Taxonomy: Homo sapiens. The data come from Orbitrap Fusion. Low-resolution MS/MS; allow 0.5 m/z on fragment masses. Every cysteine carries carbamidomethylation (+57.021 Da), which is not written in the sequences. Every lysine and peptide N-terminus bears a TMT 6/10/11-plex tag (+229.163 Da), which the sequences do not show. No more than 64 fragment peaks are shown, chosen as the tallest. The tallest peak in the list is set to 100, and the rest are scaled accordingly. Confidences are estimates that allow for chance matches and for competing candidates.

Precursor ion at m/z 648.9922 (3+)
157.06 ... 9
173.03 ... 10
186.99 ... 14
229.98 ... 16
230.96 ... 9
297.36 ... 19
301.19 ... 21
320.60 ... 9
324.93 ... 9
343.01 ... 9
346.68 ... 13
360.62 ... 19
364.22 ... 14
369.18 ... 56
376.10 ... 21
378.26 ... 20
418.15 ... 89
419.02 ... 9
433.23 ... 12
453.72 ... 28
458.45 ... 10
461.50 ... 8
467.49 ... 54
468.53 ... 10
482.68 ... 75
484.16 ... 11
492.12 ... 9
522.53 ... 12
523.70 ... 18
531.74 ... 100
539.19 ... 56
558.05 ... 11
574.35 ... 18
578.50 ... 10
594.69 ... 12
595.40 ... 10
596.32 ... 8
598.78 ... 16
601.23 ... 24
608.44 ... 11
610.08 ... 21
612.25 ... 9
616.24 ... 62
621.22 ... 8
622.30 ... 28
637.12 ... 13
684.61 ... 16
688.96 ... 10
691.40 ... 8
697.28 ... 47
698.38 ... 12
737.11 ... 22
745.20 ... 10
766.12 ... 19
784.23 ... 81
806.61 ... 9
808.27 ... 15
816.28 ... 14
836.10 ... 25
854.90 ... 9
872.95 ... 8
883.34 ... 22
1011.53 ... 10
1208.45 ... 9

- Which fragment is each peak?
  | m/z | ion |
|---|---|
| 531.74 | b6++ |
| 418.15 | b4++ |
| 784.23 | y5 |
| 482.68 | b6-H3PO4++ |
| 616.24 | precursor-H3PO4+++ |
| 369.18 | b4-H3PO4++ |
| 539.19 | y2 |
| 467.49 | b5++ |
| 697.28 | y4 |
| 883.34 | y6 |
| 376.10 | y1 |
| 610.08 | y3 |
| 360.62 | b3++ |
| 698.38 | y4 iso1 |
| 433.23 | y6-H2O++ |
| 1011.53 | y7 |
| 1208.45 | y9-NH3 |

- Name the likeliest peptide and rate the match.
  S(+79.97)WHDVQVSSAYK, probability 99%

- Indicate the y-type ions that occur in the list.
  y1, y2, y3, y4, y5, y6 and y7.